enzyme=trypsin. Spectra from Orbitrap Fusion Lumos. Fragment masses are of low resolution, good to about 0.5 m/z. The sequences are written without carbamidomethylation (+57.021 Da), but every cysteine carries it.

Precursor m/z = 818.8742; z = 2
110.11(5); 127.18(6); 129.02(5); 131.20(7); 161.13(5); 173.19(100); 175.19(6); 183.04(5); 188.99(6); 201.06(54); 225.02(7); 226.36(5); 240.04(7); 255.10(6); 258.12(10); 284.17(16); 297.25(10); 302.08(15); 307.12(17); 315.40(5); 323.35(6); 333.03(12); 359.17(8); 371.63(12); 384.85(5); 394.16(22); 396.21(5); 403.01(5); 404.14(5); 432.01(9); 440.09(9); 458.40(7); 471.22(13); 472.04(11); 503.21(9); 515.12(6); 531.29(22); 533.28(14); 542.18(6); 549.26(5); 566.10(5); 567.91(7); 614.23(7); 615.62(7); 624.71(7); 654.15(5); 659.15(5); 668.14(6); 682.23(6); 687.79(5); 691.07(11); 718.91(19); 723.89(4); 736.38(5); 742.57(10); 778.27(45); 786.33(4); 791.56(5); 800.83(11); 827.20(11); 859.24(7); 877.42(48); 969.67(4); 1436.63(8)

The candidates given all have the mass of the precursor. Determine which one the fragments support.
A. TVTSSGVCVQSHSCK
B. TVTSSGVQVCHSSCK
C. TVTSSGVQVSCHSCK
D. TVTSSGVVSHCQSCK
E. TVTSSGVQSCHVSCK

The answer is C. b and y ion matches: 11 for A, 13 for B, 15 for C, 11 for D and 11 for E.

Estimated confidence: confident
Peak annotations: 110.11: imm. H | 129.02: y1-H2O | 173.19: a2 | 183.04: b2-H2O | 201.06: b2 | 284.17: b3-H2O | 302.08: b3 | 307.12: y2 | 394.16: y3 | 503.21: y8++ | 515.12: b6-H2O | 531.29: y4 | 533.28: b6 | 614.23: b7-H2O | 624.71: y11++ | 691.07: y5 | 718.91: y13++ | 778.27: y6 | 877.42: y7 | 1436.63: y13